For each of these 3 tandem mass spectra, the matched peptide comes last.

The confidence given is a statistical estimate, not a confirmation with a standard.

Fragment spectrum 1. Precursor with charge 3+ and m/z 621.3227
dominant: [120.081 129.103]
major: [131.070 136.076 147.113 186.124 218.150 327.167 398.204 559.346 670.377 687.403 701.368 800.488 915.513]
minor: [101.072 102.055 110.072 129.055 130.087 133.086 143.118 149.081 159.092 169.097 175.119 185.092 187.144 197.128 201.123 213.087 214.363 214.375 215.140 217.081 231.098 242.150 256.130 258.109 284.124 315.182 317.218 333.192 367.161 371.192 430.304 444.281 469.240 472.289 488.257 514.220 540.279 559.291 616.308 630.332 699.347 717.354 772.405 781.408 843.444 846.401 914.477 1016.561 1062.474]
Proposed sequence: GKFPDATETDLQELVAK
Reliability: 0.99
Other candidates: none in contention
Peak identities:
* 101.072 = imm Q
* 102.055 = imm E
* 120.081 = imm F
* 129.103 = y(1)-H2O
* 130.087 = y(1)-NH3
* 147.113 = y(1)
* 169.097 = b(2)-NH3
* 185.092 = int. PD-CO
* 186.124 = b(2)
* 201.123 = y(2)-NH3
* 213.087 = int. PD
* 217.081 = int. TD
* 218.150 = y(2)
* 231.098 = int. TE
* 242.150 = int. LQ
* 258.109 = int. QE
* 284.124 = int. PDA
* 315.182 = b(3)-H2O
* 317.218 = y(3)
* 333.192 = b(3)
* 371.192 = int. LQE
* 430.304 = y(4)
* 559.346 = y(5)
* 616.308 = b(6)
* 670.377 = y(6)-NH3
* 687.403 = y(6)
* 699.347 = b(7)-H2O
* 717.354 = b(7)
* 800.488 = y(7)
* 846.401 = b(8)
* 915.513 = y(8)
* 1016.561 = y(9)
* 1062.474 = b(10)

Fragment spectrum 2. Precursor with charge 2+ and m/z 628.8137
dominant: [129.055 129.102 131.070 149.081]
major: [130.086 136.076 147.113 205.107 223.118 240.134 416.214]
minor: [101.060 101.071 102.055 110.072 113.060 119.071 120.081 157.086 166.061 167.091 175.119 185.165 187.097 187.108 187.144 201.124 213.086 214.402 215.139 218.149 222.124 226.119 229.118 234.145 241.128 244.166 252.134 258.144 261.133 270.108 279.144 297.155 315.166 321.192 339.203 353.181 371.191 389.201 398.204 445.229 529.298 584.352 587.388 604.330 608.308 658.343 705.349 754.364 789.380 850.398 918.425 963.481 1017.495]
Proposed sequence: (-17.03)-QKVEMELPGDK
Reliability: 0.99
Other candidates: none in contention
Peak identities:
* 101.071 = imm Q
* 102.055 = imm E
* 129.102 = y(1)-H2O
* 130.086 = y(1)-NH3
* 147.113 = y(1)
* 222.124 = b(2)-H2O
* 240.134 = b(2)
* 270.108 = int. PGD
* 321.192 = b(3)-H2O
* 339.203 = b(3)
* 398.204 = y(4)-H2O
* 416.214 = y(4)
* 529.298 = y(5)
* 658.343 = y(6)
* 789.380 = y(7)
* 918.425 = y(8)
* 1017.495 = y(9)

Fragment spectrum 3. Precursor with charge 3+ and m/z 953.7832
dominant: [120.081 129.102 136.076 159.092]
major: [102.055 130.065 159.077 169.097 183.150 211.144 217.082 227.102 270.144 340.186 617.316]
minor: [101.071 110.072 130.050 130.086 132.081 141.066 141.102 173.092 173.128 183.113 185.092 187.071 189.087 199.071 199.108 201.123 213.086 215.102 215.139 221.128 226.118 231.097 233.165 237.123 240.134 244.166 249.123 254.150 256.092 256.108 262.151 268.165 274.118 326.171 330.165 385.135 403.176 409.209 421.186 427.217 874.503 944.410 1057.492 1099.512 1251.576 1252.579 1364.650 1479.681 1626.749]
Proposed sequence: WSFLQGQDSAIFDLGHLYEEYQGR
Reliability: 0.90
Other candidates: none in contention
Peak identities:
* 101.071 = imm Q
* 102.055 = imm E
* 110.072 = imm H
* 120.081 = imm F
* 136.076 = imm Y
* 159.092 = imm W
* 256.108 = b(2)-H2O
* 274.118 = b(2)
* 403.176 = b(3)-H2O
* 421.186 = b(3)
* 944.410 = y(7)
* 1057.492 = y(8)
* 1099.512 = y(19)²⁺
* 1251.576 = y(10)
* 1252.579 = y(10)+i
* 1364.650 = y(11)
* 1479.681 = y(12)
* 1626.749 = y(13)

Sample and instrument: The biological source of the sample is Homo sapiens. Protein digestion was performed with trypsin. The instrument in this experiment was Q Exactive HF; ions were fragmented by HCD.